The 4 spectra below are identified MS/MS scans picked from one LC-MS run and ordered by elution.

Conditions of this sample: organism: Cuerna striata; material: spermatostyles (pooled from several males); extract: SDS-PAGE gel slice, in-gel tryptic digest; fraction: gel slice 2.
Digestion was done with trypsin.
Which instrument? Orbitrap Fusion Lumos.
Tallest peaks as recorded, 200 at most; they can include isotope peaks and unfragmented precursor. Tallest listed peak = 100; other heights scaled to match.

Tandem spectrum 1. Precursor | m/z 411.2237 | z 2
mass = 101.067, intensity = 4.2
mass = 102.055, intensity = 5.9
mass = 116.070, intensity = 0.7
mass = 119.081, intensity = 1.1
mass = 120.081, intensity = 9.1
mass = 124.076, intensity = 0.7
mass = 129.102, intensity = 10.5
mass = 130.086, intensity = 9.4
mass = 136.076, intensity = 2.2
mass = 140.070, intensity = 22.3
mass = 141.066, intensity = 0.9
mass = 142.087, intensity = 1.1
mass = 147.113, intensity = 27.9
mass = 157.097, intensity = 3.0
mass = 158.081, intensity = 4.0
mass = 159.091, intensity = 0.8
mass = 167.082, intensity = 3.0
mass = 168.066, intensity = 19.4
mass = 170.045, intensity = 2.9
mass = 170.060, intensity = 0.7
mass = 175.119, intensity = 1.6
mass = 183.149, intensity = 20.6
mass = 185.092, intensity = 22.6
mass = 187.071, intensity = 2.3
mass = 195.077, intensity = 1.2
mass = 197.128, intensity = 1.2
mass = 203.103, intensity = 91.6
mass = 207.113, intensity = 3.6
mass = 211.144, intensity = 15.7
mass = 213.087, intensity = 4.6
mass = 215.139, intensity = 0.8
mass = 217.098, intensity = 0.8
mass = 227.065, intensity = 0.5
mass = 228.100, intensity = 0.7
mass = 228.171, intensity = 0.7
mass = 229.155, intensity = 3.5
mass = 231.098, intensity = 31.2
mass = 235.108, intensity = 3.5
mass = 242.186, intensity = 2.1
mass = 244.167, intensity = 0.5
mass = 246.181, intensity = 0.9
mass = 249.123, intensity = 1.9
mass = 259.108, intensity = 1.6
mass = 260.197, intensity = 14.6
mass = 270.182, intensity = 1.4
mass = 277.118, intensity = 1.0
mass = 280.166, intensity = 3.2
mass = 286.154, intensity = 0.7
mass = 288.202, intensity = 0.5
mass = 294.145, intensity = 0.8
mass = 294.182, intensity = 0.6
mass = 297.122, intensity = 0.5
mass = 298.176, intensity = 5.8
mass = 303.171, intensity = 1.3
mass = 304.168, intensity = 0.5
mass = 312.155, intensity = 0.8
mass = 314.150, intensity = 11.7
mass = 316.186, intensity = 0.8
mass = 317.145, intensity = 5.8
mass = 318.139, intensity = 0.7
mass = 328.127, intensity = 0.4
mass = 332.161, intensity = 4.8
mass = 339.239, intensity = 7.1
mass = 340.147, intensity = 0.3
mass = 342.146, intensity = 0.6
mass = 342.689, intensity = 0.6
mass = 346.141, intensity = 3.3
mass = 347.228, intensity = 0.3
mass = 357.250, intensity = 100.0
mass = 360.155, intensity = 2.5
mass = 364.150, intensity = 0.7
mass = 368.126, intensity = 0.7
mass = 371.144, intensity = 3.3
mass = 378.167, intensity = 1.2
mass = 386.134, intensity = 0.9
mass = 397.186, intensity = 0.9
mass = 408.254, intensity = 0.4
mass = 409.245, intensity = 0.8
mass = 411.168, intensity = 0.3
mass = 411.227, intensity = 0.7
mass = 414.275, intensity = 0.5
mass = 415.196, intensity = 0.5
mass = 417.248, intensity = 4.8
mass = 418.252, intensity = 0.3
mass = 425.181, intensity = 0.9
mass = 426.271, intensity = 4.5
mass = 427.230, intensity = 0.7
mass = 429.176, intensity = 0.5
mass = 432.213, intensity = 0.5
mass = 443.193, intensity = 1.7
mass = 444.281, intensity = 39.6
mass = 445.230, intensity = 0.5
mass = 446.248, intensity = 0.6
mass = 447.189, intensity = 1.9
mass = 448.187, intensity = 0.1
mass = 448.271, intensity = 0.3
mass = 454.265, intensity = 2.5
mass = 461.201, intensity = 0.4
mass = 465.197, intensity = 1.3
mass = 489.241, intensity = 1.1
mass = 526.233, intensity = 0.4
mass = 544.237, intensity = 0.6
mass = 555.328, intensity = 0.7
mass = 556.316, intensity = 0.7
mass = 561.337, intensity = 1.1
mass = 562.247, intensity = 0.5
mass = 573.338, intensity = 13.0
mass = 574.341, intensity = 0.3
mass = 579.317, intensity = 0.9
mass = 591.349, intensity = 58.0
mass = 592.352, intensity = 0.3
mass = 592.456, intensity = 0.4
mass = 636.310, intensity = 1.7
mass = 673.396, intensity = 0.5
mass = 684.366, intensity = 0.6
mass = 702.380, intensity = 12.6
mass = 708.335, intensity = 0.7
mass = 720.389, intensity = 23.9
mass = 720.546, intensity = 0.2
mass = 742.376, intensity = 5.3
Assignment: TEFSPLK
Confidence in the match: confident, 99%
Modifications: none
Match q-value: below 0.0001
Precursor neutral mass: 820.433 Da
Peak identities: 102.055 imm E | 120.081 imm F | 129.102 y1-H2O | 130.086 y1-NH3 | 147.113 y1 | 157.097 internal SP-CO | 167.082 internal SP-H2O | 183.149 internal PL-CO | 185.092 internal SP | 203.103 a2 | 207.113 internal FS-CO | 211.144 internal PL | 213.087 b2-H2O | 217.098 internal FS-H2O | 231.098 b2 | 235.108 internal FS | 242.186 y2-H2O | 249.123 internal EF-CO | 259.108 internal EF-H2O | 260.197 y2 | 277.118 internal EF | 280.166 internal SPL-H2O | 298.176 internal SPL | 314.150 internal FSP-H2O | 332.161 internal FSP | 339.239 y3-H2O | 346.141 internal EFS-H2O | 357.250 y3 | 360.155 b3-H2O | 364.150 internal EFS | 378.167 b3 | 411.227 prec++ | 426.271 y4-H2O | 444.281 y4 | 447.189 b4-H2O | 461.201 internal EFSP | 465.197 b4 | 544.237 b5-H2O | 562.247 b5 | 573.338 y5-H2O | 574.341 y5-H2O isotope | 591.349 y5 | 592.352 y5 isotope | 702.380 y6-H2O | 720.389 y6

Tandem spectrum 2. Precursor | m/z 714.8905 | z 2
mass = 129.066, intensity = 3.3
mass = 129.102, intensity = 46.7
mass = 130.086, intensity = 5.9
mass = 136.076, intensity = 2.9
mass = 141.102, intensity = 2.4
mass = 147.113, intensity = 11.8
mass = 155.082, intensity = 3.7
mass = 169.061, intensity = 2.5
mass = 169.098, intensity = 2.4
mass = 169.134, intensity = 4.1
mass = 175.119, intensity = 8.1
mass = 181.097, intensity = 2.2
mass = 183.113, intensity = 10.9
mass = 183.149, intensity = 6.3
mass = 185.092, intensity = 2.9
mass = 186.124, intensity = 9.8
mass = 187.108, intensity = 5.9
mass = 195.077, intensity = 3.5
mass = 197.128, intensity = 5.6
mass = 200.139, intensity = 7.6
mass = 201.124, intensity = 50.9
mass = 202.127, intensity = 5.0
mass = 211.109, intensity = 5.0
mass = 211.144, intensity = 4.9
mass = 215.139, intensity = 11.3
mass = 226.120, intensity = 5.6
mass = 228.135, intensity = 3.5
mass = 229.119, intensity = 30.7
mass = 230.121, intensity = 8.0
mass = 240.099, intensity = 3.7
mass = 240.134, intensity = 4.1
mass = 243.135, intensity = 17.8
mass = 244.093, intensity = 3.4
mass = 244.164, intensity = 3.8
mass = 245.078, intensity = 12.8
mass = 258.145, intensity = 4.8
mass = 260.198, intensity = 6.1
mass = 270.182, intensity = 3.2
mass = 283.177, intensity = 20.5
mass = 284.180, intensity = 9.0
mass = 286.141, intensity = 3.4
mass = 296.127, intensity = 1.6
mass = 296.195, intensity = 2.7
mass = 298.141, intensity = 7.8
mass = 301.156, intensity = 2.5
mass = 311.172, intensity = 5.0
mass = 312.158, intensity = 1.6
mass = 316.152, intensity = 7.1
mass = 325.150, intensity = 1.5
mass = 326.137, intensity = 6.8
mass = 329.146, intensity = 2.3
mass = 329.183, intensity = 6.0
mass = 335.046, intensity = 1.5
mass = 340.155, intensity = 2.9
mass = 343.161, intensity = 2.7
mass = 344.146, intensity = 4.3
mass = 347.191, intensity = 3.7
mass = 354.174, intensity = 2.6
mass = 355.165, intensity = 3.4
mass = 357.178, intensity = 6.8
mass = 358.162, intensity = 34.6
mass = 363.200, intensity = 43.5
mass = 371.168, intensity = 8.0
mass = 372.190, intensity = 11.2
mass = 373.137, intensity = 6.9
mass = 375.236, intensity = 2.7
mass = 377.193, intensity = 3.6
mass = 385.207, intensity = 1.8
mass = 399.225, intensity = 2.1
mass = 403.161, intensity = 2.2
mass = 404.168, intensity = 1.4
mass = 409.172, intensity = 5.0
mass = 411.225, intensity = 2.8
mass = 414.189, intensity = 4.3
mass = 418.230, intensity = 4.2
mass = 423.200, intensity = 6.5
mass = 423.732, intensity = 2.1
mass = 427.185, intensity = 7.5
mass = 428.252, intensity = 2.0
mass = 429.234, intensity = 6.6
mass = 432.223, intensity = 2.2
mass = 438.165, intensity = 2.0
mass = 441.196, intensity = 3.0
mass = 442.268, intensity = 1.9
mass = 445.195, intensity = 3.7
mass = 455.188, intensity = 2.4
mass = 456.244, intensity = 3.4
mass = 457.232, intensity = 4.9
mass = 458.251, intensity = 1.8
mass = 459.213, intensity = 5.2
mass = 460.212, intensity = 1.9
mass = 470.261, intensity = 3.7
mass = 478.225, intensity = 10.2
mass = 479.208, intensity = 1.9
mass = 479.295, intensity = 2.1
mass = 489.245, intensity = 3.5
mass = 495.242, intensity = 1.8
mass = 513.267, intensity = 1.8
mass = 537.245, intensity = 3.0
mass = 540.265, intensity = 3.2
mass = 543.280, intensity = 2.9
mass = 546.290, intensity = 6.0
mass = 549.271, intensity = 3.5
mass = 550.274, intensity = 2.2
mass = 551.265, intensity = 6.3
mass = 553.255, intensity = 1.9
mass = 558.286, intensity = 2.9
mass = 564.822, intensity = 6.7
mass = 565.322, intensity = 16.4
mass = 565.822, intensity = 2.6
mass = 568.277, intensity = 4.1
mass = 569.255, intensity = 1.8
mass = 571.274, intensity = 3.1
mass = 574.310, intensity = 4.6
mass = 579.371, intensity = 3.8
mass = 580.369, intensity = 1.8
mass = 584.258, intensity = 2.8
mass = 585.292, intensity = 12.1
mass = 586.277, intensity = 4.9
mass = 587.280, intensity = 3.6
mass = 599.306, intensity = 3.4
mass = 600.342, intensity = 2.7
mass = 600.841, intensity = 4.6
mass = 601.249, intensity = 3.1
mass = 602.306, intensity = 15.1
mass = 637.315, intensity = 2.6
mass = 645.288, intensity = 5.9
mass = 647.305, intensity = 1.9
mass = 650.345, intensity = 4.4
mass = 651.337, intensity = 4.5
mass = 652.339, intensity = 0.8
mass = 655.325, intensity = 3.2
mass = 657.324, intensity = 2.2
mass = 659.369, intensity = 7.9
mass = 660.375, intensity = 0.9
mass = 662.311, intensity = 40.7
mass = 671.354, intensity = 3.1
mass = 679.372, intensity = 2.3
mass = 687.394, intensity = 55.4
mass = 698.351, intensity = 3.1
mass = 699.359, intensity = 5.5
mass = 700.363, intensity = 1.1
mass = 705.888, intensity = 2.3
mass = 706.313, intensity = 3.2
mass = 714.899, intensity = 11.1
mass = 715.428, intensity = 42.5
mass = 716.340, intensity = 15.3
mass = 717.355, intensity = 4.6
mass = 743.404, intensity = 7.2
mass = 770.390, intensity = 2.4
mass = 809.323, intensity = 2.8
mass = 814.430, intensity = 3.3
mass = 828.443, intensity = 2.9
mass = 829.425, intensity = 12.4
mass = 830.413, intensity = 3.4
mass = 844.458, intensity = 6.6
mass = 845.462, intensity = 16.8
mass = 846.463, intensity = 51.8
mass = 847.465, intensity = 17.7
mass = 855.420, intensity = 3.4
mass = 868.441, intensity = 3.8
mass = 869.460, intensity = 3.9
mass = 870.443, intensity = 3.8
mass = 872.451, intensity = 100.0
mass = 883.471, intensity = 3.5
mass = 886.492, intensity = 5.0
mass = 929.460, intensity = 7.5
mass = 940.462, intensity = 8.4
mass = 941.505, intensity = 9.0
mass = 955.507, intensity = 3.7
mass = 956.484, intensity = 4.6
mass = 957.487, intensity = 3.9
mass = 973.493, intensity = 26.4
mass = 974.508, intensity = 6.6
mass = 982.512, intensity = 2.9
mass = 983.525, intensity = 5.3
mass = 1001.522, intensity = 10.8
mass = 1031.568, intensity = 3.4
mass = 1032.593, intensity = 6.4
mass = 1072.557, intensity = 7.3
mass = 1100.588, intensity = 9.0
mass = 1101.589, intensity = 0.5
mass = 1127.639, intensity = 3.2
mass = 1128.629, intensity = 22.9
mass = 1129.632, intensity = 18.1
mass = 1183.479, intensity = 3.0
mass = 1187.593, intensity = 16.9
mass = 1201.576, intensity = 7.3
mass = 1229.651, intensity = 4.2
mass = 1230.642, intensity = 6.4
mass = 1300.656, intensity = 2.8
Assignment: AKEVDNILQAAEK
Confidence in the match: fairly confident, 90%
Modifications: none
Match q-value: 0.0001
Precursor neutral mass: 1427.766 Da
Peak identities: 129.102 y1-H2O | 130.086 y1-NH3 | 147.113 y1 | 183.113 b2-NH3 | 200.139 b2 | 258.145 y2-H2O | 311.172 b3-H2O | 312.158 b3-NH3 | 329.183 b3 | 347.191 y3 | 377.193 b7-NH3++ | 411.225 b4-NH3 | 418.230 y4 | 428.252 b4 | 543.280 b5 | 546.290 y5 | 657.324 b6 | 659.369 y6 | 660.375 y6 isotope | 679.372 y12++ | 705.888 prec-H2O++ | 770.390 b7 | 869.460 y8-NH3 | 883.471 b8 | 886.492 y8 | 983.525 y9-H2O | 1001.522 y9 | 1100.588 y10 | 1101.589 y10 isotope | 1229.651 y11
Another precursor seems to contribute: IEDVTPIPSDSTR/2 at m/z 715.36, with 175.119 y1 | 243.135 b2 | 358.162 b3 | 363.200 y3 | 457.232 b4 | 478.225 y4 | 655.325 b6 | 662.311 y6 | 872.451 y8 | 973.493 y9 | 1072.557 y10 | 1187.593 y11

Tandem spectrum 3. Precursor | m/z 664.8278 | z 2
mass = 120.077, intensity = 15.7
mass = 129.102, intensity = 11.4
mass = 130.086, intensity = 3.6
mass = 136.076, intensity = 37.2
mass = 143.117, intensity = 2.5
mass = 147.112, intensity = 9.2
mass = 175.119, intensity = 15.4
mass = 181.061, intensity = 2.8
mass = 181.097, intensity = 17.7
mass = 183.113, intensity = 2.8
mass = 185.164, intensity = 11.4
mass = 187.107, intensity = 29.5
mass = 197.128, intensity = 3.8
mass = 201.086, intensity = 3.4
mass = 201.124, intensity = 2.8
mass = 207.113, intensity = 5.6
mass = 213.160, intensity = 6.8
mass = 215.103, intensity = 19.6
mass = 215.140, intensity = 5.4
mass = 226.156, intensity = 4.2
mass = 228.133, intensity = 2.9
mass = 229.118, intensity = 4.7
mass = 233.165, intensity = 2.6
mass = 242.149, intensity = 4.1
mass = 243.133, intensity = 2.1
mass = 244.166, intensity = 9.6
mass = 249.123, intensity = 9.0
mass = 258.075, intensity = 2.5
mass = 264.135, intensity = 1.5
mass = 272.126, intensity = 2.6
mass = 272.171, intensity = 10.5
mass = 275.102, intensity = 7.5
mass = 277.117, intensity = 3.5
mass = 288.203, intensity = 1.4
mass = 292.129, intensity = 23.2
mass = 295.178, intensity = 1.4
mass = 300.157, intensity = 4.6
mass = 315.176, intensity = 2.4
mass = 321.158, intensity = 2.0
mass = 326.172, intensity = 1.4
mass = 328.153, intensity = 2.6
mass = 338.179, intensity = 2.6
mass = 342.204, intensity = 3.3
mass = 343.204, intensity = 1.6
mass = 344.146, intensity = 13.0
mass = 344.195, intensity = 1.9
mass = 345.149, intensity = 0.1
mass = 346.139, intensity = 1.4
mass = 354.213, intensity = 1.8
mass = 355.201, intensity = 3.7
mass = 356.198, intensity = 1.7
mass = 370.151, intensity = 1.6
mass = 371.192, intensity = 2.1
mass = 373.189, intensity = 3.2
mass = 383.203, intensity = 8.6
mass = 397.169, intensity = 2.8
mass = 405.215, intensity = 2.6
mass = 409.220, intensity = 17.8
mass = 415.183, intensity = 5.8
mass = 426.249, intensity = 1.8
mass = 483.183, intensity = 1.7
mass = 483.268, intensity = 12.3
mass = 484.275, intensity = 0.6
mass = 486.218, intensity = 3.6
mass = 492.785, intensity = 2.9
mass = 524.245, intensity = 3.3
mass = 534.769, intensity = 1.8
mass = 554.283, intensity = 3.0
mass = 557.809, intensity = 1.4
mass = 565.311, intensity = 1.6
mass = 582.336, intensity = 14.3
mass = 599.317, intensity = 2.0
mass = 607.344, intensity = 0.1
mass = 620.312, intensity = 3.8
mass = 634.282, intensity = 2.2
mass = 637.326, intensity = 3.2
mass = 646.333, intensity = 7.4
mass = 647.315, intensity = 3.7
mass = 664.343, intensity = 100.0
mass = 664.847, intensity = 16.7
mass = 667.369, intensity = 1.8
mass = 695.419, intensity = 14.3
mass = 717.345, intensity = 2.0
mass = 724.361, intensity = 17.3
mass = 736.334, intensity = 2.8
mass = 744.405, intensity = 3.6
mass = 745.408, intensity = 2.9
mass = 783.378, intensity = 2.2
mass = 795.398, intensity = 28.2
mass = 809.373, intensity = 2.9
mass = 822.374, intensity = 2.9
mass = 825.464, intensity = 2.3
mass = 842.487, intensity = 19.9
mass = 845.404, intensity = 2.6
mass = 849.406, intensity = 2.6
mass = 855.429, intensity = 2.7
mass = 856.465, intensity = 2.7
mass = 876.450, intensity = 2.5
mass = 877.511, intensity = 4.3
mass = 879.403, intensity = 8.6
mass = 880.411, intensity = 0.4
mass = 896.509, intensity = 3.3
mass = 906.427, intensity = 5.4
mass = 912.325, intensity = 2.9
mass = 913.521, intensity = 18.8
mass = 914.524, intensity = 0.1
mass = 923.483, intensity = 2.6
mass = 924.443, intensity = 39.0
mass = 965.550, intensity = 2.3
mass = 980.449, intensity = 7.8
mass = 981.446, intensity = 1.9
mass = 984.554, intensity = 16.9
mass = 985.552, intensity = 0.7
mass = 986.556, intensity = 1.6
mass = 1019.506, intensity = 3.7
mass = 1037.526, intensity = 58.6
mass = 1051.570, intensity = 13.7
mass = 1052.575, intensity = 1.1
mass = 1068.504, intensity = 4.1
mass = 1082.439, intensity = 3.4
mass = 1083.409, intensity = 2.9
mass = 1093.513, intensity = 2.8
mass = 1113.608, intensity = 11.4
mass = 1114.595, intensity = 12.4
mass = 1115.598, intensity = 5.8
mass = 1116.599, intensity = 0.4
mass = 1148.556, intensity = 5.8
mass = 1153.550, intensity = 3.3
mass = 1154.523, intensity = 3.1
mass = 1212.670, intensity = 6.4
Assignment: YQIEASLDAYR
Confidence in the match: confident, 99%
Modifications: none
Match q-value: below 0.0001
Precursor neutral mass: 1327.641 Da
Peak identities: 136.076 imm Y | 175.119 y1 | 264.135 a2 | 275.102 b2-NH3 | 292.129 b2 | 300.157 internal LDA | 321.158 y2-NH3 | 338.179 y2 | 371.192 internal QIE | 405.215 b3 | 409.220 y3 | 524.245 y4 | 637.326 y5 | 724.361 y6 | 795.398 y7 | 906.427 y8-H2O | 924.443 y8 | 1019.506 y9-H2O | 1037.526 y9 | 1148.556 y10-NH3 | 1154.523 b10
Another precursor seems to contribute: IVELQMQIQPK/2 at m/z 663.88, with 147.112 y1 | 213.160 b2 | 244.166 y2 | 342.204 b3 | 744.405 y6 | 985.552 y8 | 1114.595 y9

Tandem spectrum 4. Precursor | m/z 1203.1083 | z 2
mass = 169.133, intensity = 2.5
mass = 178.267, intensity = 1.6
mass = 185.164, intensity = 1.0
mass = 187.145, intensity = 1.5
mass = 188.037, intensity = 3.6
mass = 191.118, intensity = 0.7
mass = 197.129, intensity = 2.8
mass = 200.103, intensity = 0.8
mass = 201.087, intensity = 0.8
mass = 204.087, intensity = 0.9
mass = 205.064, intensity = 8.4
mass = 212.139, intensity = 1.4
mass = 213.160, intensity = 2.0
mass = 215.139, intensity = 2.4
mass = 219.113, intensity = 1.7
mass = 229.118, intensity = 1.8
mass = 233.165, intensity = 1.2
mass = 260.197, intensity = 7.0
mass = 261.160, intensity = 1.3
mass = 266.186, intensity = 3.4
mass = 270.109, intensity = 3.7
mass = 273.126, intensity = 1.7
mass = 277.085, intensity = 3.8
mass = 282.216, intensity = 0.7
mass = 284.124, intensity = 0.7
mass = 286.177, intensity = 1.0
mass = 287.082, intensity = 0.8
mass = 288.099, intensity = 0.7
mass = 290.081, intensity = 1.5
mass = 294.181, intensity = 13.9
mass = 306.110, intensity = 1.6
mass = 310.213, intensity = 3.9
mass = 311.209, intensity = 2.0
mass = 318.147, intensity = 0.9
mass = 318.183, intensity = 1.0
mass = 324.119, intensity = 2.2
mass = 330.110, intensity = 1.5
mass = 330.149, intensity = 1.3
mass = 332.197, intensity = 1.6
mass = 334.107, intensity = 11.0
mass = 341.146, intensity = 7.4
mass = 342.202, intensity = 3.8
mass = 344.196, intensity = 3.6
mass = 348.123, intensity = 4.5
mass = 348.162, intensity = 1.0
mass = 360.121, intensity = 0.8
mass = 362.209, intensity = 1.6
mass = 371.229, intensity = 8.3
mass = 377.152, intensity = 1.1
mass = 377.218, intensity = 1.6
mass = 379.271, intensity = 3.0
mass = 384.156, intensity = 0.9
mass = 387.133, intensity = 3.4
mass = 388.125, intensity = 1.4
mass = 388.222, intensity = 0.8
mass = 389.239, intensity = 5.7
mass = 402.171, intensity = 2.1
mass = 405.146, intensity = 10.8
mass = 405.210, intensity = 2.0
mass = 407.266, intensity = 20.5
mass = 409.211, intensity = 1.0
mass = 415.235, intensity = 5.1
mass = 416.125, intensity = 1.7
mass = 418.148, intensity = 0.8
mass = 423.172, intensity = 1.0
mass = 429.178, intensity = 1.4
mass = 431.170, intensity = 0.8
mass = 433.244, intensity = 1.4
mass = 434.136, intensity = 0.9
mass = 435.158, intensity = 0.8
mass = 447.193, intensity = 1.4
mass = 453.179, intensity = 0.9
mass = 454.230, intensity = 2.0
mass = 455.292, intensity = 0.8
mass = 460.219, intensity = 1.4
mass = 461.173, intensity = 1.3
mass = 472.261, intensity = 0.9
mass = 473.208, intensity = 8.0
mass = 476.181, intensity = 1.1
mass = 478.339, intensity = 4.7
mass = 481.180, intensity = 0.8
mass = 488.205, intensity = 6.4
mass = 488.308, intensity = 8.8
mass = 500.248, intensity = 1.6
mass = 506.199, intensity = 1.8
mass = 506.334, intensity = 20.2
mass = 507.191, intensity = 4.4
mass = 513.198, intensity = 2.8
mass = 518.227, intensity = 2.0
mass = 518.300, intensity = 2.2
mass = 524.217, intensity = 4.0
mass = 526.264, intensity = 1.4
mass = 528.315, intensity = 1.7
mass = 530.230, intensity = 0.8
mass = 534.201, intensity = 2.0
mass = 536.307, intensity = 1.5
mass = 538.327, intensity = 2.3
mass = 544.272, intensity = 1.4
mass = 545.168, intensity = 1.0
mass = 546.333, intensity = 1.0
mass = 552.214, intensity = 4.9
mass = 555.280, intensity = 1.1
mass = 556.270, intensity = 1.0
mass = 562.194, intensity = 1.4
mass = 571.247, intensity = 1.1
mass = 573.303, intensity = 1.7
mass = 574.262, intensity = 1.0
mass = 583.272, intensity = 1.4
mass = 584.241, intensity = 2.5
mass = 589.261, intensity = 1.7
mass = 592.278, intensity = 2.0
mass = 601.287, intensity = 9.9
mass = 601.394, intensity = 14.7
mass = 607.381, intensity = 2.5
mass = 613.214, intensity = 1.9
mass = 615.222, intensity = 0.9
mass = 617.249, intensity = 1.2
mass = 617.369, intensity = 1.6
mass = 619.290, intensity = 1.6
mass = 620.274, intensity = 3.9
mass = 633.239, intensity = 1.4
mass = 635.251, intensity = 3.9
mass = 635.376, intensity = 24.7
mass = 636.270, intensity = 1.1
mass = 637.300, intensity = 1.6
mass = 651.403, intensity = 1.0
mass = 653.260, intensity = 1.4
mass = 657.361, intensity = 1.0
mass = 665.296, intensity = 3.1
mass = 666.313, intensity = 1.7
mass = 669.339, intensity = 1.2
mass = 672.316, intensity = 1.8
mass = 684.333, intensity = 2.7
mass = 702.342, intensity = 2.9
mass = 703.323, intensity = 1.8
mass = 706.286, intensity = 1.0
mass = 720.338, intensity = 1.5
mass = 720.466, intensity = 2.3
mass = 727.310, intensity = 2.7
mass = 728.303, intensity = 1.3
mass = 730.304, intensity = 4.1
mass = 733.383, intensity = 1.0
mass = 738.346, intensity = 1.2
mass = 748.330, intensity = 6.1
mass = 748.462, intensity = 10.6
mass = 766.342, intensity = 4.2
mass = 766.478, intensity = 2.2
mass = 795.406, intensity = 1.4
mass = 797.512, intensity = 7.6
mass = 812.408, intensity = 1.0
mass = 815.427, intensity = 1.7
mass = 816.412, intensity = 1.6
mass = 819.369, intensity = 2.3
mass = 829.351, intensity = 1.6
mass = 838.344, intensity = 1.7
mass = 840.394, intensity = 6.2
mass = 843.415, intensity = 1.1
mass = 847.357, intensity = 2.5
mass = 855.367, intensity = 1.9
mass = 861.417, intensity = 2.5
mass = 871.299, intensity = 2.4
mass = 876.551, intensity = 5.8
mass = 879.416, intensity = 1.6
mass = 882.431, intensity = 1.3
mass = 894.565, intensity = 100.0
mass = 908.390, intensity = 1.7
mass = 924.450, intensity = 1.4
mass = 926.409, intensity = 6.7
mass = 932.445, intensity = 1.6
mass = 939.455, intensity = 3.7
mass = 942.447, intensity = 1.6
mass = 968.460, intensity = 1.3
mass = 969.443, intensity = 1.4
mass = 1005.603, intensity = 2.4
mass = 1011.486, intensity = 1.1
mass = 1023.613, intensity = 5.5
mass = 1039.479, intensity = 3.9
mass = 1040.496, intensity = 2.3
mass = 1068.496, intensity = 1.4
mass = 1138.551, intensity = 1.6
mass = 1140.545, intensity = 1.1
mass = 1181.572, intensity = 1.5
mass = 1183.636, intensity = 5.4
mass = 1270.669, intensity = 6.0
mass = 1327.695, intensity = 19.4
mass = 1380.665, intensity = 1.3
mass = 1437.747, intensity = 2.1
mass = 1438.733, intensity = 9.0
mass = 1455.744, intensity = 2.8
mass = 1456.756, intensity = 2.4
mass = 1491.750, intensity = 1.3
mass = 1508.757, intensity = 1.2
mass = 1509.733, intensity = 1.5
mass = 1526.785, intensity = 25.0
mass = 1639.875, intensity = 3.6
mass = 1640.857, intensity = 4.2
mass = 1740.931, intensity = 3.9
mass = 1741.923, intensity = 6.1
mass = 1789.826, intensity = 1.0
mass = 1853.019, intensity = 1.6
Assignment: GM[Oxidation]EAFLTIAQGSC[Carbamidomethyl]EPPVLVELK
Confidence in the match: confident, 99%
Modifications: oxidation on M2 and carbamidomethylation on C13
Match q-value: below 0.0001
Precursor neutral mass: 2404.202 Da
Peak identities: 169.133 internal PV-CO | 185.164 internal VL-CO | 187.145 internal LT-CO | 191.118 internal AF-CO | 197.129 internal PV | 200.103 internal AQ | 201.087 internal EA | 205.064 b2 | 213.160 internal VL | 215.139 internal LT | 219.113 internal AF | 229.118 internal VE | 233.165 internal FL-CO | 260.197 y2 | 261.160 internal FL | 270.109 b3-CH4SO | 277.085 internal M[Oxidation]E | 286.177 internal TIA | 290.081 internal C[Carbamidomethyl]E | 294.181 internal PPV | 306.110 a3 | 310.213 internal PVL | 330.110 internal M[Oxidation]EA-H2O | 332.197 internal AFL | 334.107 b3 | 341.146 b4-CH4SO | 342.202 internal LVE | 344.196 internal FLT-H2O | 348.123 internal M[Oxidation]EA | 362.209 internal FLT | 371.229 y3-H2O | 387.133 b4-H2O | 389.239 y3 | 405.146 b4 | 407.266 internal PPVL | 433.244 internal AFLT | 434.136 internal GSC[Carbamidomethyl]E | 488.308 y4 | 506.334 internal PPVLV | 524.217 a5 | 534.201 b5-H2O | 538.327 internal PVLVE | 552.214 b5 | 601.394 y5 | 635.376 internal PPVLVE | 637.300 a6 | 651.403 internal PVLVEL | 665.296 b6 | 702.342 b7-CH4SO | 738.346 a7 | 748.330 b7-H2O | 766.342 b7 | 797.512 y7 | 815.427 b8-CH4SO | 861.417 b8-H2O | 876.551 y8-H2O | 894.565 y8 | 932.445 b9-H2O | 1005.603 y9-H2O | 1023.613 y9 | 1183.636 y10 | 1270.669 y11 | 1327.695 y12 | 1437.747 y13-H2O | 1438.733 y13-NH3 | 1455.744 y13 | 1456.756 y13 isotope | 1526.785 y14 | 1639.875 y15 | 1740.931 y16 | 1741.923 y16 isotope